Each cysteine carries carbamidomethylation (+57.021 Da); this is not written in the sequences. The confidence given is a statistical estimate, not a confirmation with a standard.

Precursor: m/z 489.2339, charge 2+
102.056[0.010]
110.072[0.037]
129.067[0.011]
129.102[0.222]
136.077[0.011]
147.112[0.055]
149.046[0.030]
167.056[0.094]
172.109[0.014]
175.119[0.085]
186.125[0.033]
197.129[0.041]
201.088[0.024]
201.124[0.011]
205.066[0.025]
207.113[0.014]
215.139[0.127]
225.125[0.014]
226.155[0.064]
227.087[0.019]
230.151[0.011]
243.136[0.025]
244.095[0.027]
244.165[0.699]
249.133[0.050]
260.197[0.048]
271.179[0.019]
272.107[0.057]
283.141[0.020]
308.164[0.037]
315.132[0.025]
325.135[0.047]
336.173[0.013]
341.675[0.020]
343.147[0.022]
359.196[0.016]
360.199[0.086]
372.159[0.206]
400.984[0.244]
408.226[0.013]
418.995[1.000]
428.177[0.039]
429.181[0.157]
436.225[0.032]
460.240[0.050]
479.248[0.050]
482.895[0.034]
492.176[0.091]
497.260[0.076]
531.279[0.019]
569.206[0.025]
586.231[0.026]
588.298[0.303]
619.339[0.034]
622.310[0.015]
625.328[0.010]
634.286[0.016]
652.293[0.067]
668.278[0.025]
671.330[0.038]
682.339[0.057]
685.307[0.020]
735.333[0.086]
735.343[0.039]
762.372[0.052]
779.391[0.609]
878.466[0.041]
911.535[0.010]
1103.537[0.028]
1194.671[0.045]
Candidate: ELM(ox)GATDPK (99%)
PTMs: oxidation on M3
Calculated mass: 976.4535 Da
Precursor error: -0.3 ppm
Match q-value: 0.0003
Source protein: Nucleoside diphosphate kinase (ndk, Q59636)
Protein's organism: Pseudomonas aeruginosa
Observed mass: 976.453 Da
Order not fixed by the main ion series: E1-L2
Marked peaks: y(1) +K = 147.112, y(2) +P = 244.165, y(3) +D = 359.196, y(4) +T = 460.240, y(5) +A = 531.279, y(6) +G = 588.298, y(7) +M(ox) = 735.333, b(2) +EL = 243.136, y(1)-H2O = 129.102, y(2)-H2O = 226.155, b(2)-H2O = 225.125, b(3)-H2O = 372.159, b(4)-H2O = 429.181, a(1) = 102.056, a(2) = 215.139

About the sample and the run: Species of origin: Pseudomonas aeruginosa BWHPSA046. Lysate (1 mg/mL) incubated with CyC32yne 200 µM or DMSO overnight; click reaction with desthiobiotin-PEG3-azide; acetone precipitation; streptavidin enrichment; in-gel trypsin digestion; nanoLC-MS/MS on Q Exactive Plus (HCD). The sample: strain: PAO1; material: total cell lysate; extract: streptavidin enrichment of desthiobiotin-clicked proteins. Proteins were cut into peptides with trypsin. These spectra were measured on Q Exactive Plus. Multiply charged fragments may be listed at their singly charged m/z, since the data were charge-deconvoluted.